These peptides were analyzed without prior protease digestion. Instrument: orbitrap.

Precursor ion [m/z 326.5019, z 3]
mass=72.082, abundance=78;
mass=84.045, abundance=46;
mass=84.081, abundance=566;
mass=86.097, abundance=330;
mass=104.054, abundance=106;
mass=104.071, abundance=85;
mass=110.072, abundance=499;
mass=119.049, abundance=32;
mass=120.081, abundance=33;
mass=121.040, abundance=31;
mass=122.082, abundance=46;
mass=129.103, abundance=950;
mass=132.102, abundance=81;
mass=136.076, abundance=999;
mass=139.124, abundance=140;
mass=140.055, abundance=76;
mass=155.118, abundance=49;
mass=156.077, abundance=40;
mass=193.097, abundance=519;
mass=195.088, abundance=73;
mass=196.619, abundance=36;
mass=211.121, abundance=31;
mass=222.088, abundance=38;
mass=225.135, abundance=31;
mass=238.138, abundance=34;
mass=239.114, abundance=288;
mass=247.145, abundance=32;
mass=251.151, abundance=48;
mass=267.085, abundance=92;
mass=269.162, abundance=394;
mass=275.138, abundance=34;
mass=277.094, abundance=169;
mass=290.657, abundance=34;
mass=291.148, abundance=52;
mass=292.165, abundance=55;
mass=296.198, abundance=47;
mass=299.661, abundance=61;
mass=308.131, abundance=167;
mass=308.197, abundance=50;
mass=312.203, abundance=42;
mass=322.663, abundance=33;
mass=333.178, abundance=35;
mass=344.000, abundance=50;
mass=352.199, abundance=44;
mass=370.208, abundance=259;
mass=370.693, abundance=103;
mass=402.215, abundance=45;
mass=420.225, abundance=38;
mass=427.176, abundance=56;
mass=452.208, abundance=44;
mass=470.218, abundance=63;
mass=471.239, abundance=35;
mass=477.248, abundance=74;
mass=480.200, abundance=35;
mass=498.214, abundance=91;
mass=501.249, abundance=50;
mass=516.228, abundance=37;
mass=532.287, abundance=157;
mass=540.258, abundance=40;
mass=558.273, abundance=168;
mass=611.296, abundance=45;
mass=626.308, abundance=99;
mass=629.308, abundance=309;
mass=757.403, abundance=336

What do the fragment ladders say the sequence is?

Precursor: m/z 326.5019; charge: 3+; neutral mass: 976.484 Da.

y series from the C-terminal end, starting value H2O + H+ (19.018):
y1 132.102: +113.084 = L/I
y2 269.162: +137.060 = H
y3 370.208: +101.046 = T
y4 501.249: +131.041 = M
y5 558.273: +57.024 = G
y6 629.308: +71.035 = A
y7 757.403: +128.095 = K
Taking the last y ion from MH+ leaves 220.09 = a gap consistent with G + Y

b ladder as read from the N-terminus, with a proton (1.007) as the base:
b? 420.225: +419.218 = a stretch that the mass alone does not identify
b? 477.248: +57.023 = G

These singly charged ions give only part of the sequence: [220.09]KAGMTHL. L is written for L/I.

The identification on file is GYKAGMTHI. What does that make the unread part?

220.09 = GY (calculated 220.085)
Calculated mass 976.480 Da; observed 976.484 Da.

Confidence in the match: 99%
Fragment annotation: Imm-K-NH3 84.081, Imm-L/I 86.097, Imm-M 104.054, Imm-H 110.072, y1 132.102, Imm-Y 136.076, a2 193.097, int TH-CO 211.121, int TH 239.114, y2-H2O 251.151, y2 269.162, int YK 292.165, y3-H2O 352.199, y3 370.208, y7-NH3(2+) 370.693, b4-H2O 402.215, b4 420.225, int GMTH 427.176, b5 477.248, y4 501.249, y5-H2O 540.258, y5 558.273, y6-H2O 611.296, y6 629.308, y7 757.403